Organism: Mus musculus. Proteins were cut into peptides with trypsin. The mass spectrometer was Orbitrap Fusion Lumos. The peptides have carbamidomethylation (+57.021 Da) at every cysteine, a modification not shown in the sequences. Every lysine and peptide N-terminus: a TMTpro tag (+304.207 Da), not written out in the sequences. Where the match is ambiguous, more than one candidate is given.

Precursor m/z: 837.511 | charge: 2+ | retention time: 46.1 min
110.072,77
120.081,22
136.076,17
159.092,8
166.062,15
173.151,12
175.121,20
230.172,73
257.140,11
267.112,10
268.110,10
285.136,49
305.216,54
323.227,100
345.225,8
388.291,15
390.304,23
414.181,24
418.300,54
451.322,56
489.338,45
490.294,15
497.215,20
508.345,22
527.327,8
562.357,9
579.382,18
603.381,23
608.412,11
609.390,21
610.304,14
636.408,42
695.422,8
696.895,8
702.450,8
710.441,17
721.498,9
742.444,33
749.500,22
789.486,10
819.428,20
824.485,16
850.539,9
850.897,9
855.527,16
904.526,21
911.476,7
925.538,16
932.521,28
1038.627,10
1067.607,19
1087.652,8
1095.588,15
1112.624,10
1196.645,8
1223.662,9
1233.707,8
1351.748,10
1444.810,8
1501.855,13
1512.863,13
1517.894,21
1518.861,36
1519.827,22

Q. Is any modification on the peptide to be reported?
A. None.

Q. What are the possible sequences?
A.
  LAFLTNTTGK | 99%

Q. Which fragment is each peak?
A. 120.081 imm(F), 305.216 cleaved tag, 390.304 a1, 418.300 b1, 451.322 y1, 489.338 b2, 508.345 y2, 608.412 a3, 609.390 y3, 636.408 b3, 710.441 y4, 721.498 a4, 749.500 b4, 824.485 y5, 850.539 b5, 925.538 y6, 1038.627 y7

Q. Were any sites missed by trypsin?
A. Missed sites: 0.

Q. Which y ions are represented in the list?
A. y1, y2, y3, y4, y5, y6 and y7.

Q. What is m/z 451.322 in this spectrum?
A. The signal at m/z 451.322 is annotated y1: the last residue (K), charge 1+.

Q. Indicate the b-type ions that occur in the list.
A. b1, b2, b3, b4 and b5.